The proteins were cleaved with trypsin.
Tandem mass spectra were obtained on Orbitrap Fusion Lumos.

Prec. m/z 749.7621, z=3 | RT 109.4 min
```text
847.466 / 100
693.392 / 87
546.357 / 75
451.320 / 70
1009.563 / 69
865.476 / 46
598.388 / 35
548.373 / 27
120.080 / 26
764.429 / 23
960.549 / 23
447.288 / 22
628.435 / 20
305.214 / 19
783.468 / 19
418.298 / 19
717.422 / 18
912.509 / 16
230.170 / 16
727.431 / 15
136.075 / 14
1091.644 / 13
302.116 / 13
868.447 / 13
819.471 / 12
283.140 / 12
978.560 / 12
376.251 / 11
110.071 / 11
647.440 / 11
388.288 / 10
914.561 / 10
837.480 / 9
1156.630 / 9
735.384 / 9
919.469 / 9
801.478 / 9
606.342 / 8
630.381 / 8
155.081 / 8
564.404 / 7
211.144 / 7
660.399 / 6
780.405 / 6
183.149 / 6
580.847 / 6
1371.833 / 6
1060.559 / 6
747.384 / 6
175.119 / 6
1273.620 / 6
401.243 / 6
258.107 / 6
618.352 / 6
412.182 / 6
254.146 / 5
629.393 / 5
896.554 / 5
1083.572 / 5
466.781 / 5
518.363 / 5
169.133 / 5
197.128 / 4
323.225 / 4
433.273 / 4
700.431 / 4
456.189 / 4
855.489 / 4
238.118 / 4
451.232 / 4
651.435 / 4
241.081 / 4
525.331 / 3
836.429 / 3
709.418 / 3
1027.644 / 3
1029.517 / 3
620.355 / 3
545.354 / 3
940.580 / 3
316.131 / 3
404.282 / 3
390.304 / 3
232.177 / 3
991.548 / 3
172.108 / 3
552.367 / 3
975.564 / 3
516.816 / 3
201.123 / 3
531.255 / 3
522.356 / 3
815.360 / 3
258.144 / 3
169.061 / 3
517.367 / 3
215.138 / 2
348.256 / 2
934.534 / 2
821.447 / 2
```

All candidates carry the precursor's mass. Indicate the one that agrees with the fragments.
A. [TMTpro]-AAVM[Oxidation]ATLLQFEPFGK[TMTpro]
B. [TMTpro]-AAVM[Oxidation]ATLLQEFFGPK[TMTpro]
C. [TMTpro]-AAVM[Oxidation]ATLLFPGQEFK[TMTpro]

C: [TMTpro]-AAVM[Oxidation]ATLLFPGQEFK[TMTpro].

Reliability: very high, 99%
Interpreted peaks: 120.08 is imm. F, 155.08 is int PG, 197.13 is int TL-H2O, 215.14 is int TL, 258.11 is int QE, 283.14 is int PGQ, 305.21 is tag ion, 348.26 is a1, 376.25 is b1, 412.18 is int PGQE, 447.29 is b2, 451.32 is y1, 518.36 is a3, 546.36 is b3, 598.39 is y2, 629.39 is b4-CH4SO, 693.39 is b4, 700.43 is b5-CH4SO, 709.42 is y3-H2O, 727.43 is y3, 764.43 is b5, 801.48 is b6-CH4SO, 837.48 is y4-H2O, 847.47 is b6-H2O, 855.49 is y4, 865.48 is b6, 912.51 is y5, 914.56 is b7-CH4SO, 960.55 is b7-H2O, 978.56 is b7, 991.55 is y6-H2O, 1009.56 is y6, 1027.64 is b8-CH4SO, 1091.64 is b8, 1156.63 is y7